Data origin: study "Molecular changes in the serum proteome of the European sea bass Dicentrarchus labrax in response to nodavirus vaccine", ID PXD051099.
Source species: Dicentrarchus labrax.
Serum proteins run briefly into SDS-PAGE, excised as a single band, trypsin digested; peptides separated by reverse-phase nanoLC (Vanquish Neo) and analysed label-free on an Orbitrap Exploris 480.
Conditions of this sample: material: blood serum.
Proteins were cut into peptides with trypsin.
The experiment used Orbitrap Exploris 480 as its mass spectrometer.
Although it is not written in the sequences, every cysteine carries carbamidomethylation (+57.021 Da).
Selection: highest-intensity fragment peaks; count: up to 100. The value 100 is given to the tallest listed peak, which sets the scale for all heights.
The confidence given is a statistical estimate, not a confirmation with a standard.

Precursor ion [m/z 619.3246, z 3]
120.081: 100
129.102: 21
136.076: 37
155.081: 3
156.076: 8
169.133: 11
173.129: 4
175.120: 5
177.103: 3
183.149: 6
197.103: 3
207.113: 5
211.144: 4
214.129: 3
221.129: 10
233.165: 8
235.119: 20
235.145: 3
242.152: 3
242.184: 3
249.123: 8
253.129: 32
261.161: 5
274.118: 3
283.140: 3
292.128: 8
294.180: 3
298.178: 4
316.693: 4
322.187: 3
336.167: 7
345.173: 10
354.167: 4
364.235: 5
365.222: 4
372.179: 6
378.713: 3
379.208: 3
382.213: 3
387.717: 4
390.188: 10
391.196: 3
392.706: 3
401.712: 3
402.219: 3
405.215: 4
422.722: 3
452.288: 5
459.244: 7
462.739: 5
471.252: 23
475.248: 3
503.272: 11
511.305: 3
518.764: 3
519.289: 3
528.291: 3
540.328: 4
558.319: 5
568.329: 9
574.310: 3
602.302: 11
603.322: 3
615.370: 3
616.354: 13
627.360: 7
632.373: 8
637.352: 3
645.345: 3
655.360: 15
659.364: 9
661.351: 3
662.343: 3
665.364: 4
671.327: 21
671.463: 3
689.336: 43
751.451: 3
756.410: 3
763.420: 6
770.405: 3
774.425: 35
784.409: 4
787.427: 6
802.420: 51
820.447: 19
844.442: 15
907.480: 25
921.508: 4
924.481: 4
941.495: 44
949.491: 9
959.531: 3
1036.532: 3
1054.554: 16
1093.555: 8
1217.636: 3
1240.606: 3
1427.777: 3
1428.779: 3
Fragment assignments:
- 156.076: y1
- 253.129: y2
- 390.188: y3
- 503.272: y4
- 616.354: y5
- 763.420: y6
- 820.447: y7
- 907.480: y8
- 1054.554: y9
- 214.129: b2
- 382.213: b4
- 602.302: b6
- 689.336: b7
- 345.173: b7++
- 802.420: b8
- 401.712: b8++
- 949.491: b9
- 475.248: b9++
- 1036.532: b10
- 518.764: b10++
- 1093.555: b11
- 1240.606: b12
- 235.119: y2-H2O
- 372.179: y3-H2O
- 197.103: b2-NH3
- 671.327: b7-H2O
- 336.167: b7-H2O++
- 784.409: b8-H2O
- 392.706: b8-H2O++
- 574.310: a6
- 774.425: a8
- 233.165: internal IF-CO
- 261.161: internal IF
- 292.128: internal AGY
- 364.235: internal LLH
- 405.215: internal IFSG
- 511.305: internal FLLH
- 120.081: immonium F
- 136.076: immonium Y
Call: GRPAGYSIFSGFLLHPH [confident]
PTMs: none
Formula: C88H126N24O21
Matched intensity: 61%
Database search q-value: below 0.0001